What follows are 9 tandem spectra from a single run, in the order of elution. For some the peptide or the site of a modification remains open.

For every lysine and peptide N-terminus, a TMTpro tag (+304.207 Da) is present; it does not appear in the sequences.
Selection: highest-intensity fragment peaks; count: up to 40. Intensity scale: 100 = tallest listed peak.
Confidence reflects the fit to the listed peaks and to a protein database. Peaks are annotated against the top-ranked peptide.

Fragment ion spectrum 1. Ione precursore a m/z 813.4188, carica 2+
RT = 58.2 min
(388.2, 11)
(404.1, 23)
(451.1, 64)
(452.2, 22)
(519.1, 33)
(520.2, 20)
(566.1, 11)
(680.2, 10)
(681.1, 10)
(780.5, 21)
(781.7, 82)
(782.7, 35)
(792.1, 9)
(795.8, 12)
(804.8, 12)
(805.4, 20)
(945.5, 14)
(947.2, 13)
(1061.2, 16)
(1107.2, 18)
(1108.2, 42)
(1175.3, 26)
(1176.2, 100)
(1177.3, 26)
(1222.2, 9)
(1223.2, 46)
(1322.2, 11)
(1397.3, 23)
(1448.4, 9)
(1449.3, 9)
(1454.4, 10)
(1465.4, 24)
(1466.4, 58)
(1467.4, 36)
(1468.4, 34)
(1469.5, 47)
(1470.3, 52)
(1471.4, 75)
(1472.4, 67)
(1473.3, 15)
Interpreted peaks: 404.1 b1+ | 451.1 y1+ | 452.2 y1+ isotope | 519.1 b2+ | 566.1 y2+ | 680.2 y3+ | 1175.3 b7+ | 1222.2 y7+
Best match: VDM[+31.9898]TYNDK
Assignment confidence: 40%
Close rivals: n/a
Measured neutral mass: 1624.823 Da

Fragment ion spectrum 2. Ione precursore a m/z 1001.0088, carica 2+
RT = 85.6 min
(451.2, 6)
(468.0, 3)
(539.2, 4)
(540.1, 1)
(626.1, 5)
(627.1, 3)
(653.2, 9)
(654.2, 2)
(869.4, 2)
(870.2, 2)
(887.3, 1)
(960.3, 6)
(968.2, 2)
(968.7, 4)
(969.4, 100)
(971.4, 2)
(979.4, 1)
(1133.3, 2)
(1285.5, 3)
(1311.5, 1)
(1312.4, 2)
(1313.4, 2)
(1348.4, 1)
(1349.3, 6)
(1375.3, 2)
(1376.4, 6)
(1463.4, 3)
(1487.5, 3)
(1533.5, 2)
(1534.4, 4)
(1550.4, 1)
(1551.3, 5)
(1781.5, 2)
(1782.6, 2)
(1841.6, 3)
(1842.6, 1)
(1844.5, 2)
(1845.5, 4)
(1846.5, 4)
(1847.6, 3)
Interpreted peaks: 451.2 y1+ | 468.0 b1+ | 539.2 b2+ | 540.1 b2+ isotope | 626.1 b3+ | 653.2 y3+ | 654.2 y3+ isotope | 1348.4 b9+ | 1375.3 y9+ | 1550.4 b11+
Best match: YASPYM[+15.9949]VTDSDK
Assignment confidence: 80%
Close rivals: n/a
Measured neutral mass: 2000.003 Da

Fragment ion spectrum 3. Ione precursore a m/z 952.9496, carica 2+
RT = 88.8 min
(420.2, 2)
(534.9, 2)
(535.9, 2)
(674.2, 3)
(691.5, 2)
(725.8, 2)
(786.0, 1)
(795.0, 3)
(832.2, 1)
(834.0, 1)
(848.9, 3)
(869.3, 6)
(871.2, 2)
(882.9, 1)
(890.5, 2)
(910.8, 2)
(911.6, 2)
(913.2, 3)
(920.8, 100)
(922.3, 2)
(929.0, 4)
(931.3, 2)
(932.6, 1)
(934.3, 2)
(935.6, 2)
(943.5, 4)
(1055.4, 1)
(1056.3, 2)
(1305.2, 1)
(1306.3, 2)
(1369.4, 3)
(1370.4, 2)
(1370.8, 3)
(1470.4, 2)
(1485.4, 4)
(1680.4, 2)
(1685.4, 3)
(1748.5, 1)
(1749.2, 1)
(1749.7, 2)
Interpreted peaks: none
Best match: not identified
Measured neutral mass: 1903.885 Da

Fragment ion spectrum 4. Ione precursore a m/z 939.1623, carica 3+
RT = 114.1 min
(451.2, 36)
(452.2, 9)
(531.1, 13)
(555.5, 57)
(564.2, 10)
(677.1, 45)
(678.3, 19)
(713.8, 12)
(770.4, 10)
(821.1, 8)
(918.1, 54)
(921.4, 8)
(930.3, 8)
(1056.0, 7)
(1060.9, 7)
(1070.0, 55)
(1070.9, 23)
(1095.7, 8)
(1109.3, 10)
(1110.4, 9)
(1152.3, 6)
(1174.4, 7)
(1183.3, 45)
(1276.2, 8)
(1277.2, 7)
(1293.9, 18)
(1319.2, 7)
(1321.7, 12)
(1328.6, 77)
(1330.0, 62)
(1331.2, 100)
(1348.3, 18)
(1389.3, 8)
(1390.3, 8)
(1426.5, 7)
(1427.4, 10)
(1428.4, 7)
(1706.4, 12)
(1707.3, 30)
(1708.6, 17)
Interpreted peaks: 451.2 y1+ | 452.2 y1+ isotope | 555.5 y4++ | 677.1 y3+ | 713.8 y7++ | 770.4 y8++ | 1060.9 b14-H2O++ | 1070.0 b14++ | 1095.7 y14++ | 1109.3 y4+ or b15-H2O++ | 1183.3 b16++ | 1276.2 b9+ | 1277.2 b9+ isotope | 1389.3 b10+ | 1390.3 b10+ isotope | 1426.5 y7+ | 1706.4 b13+
Best match: GM[+31.9898]TTSDFAEITTDKPEK
Assignment confidence: 35%
Close rivals: n/a
Measured neutral mass: 2814.465 Da

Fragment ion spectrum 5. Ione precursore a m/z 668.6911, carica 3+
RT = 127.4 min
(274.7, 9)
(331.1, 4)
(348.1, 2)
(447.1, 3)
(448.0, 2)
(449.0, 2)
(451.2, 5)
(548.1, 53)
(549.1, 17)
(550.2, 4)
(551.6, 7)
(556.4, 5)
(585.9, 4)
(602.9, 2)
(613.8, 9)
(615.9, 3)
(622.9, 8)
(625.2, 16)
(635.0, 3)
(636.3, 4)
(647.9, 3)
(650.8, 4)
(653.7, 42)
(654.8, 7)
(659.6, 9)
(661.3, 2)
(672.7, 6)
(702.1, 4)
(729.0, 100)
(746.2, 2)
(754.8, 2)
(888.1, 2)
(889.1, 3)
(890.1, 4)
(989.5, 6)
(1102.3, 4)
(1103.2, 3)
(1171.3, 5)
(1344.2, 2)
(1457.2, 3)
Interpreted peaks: 274.7 y2++ | 451.2 y1+ | 548.1 y2+ | 549.1 y2+ isotope | 556.4 b7-H2O++ | 613.8 b8-H2O++ | 622.9 b8++ | 661.3 y3+ | 729.0 b10++
Best match: M[+15.9949]QEN[+0.9840]GTFDVLPK
Assignment confidence: 35%
Close rivals: M[+15.9949]Q[+0.9840]ENGTFDVLPK - 5%
Measured neutral mass: 2003.051 Da

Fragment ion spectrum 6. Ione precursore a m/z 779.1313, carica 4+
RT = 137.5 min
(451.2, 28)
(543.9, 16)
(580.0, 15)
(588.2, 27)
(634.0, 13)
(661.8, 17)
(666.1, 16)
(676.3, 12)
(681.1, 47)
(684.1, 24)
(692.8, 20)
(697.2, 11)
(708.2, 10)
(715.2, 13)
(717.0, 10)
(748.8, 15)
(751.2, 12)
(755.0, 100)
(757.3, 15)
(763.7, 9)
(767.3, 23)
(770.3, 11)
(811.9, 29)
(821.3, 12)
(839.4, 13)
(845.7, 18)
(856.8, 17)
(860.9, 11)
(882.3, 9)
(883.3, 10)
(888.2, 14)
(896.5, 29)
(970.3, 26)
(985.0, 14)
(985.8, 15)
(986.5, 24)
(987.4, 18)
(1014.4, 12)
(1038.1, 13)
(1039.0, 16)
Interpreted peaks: none
Best match: unassigned
Measured neutral mass: 3112.496 Da

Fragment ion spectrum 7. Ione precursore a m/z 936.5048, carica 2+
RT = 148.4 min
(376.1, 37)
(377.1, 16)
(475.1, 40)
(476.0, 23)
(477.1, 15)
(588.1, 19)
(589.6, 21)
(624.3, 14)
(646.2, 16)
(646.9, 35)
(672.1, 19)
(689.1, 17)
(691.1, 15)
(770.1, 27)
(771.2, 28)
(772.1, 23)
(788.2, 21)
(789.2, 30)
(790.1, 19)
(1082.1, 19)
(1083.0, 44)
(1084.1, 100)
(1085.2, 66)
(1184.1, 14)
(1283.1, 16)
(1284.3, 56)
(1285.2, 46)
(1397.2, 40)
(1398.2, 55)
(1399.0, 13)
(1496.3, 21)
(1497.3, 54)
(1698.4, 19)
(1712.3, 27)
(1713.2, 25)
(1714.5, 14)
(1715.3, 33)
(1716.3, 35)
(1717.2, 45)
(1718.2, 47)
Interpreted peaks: 376.1 b1+ | 475.1 b2+ | 588.1 b3+ | 689.1 b4+ or y12-H2O++ | 788.2 b5+ | 1082.1 y9+
Best match: AVITVPAYFNDAER selected as M+2
Assignment confidence: 20%
Close rivals: AVITVPAYFN[+0.9840]DAER selected as M+1 - 5%
Measured neutral mass: 1870.995 Da (M+2 peak)

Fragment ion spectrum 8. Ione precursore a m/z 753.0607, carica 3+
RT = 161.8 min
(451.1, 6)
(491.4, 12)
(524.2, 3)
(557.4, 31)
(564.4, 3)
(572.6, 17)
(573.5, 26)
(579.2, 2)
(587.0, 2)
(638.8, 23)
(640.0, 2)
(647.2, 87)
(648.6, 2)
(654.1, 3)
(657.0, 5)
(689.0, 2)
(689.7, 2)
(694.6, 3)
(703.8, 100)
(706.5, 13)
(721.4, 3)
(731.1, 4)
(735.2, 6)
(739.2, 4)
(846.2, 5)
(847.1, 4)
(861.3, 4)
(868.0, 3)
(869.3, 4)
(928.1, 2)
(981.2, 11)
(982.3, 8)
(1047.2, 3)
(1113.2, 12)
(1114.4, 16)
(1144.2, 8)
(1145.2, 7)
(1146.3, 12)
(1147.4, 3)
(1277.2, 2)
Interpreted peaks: 557.4 y11++ | 572.6 b7++ | 638.8 y12++ | 706.5 b10++ | 731.1 y7+ | 846.2 y8+ | 868.0 b5+ | 981.2 b6+ | 982.3 b6+ isotope | 1113.2 y11+ | 1144.2 b7+ | 1145.2 b7+ isotope
Best match: LTEM[+31.9898]GIYPAVDPLASTSR
Assignment confidence: 40%
Close rivals: n/a
Measured neutral mass: 2256.160 Da

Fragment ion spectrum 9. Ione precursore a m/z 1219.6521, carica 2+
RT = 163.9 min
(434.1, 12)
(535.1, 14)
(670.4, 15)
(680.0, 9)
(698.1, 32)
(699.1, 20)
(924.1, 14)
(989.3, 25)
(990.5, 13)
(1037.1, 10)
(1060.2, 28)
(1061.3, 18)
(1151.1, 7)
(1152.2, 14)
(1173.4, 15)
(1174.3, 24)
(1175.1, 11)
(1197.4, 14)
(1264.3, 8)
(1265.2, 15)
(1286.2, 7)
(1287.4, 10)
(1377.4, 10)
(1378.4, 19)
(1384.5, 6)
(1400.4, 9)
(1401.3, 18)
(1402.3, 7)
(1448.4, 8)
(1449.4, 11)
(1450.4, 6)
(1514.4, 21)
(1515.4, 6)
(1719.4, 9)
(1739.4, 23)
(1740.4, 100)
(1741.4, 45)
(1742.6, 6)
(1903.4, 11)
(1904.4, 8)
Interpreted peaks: 434.1 b1+ | 535.1 b2+ | 670.4 a3+ | 680.0 b3-H2O+ | 698.1 b3+ | 924.1 b5+ | 989.3 y10+ | 1037.1 b6+ | 1060.2 y11+ | 1061.3 y11+ isotope | 1151.1 b7+ | 1173.4 y12+ | 1264.3 b8+ | 1377.4 b9+ | 1400.4 y14+ | 1448.4 b10+
Best match: ETYPELNIIAGNVATAEATR selected as M+1
Assignment confidence: 75%
Close rivals: ETYPELNIIAGN[+0.9840]VATAEATR - 5%; ETYPELN[+0.9840]IIAGNVATAEATR - 5%
Measured neutral mass: 2437.290 Da (M+1 peak)

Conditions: This one is from Bacillus phage SPO1. Recorded for this sample: material: phage-infected cell lysate; extract: soluble protein after heat treatment (PISA); multiplexed conditions: buffer control, 3′3′-cGAMP 200 µM, 3′3′-cGG 200 µM; heat gradient 48–58 °C. The digest was prepared with trypsin. The fragmentation method was CID, and the measurements were made on Orbitrap Eclipse. Fragment m/z values are accurate only to about 0.5.